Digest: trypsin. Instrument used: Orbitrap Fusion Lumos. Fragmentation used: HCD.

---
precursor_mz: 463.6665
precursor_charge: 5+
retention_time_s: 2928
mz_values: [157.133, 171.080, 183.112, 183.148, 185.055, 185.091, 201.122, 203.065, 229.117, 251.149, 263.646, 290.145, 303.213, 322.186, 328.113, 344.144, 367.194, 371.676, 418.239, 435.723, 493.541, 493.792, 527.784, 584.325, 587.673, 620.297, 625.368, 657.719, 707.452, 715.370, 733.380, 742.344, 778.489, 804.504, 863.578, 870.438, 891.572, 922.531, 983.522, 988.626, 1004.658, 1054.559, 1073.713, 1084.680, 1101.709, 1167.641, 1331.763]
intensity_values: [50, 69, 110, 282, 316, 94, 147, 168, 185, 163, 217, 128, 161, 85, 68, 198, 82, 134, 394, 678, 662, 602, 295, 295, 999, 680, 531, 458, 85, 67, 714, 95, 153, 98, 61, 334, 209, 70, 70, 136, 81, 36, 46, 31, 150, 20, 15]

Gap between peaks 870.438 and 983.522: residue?
The two peaks differ by 113.084; this matches leucine or isoleucine (L/I), residue mass 113.084.

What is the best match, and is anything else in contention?
1) IDDPILRVPQLAIHLSDDRK: high, 90%

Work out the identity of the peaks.
185.055 internal SD-H2O
201.122 a2
203.065 internal SD
229.117 b2
251.149 internal IH
303.213 y2
322.186 internal AIH
328.113 internal DDP
344.144 b3
367.194 y6++
418.239 y3
435.723 y7++
527.784 y9++
584.325 y10++
587.673 y15+++
620.297 y5
625.368 y16+++
657.719 y17+++
715.370 y6-H2O
733.380 y6
870.438 y7
922.531 b8
983.522 y8
1054.559 y9
1167.641 y10
1331.763 b12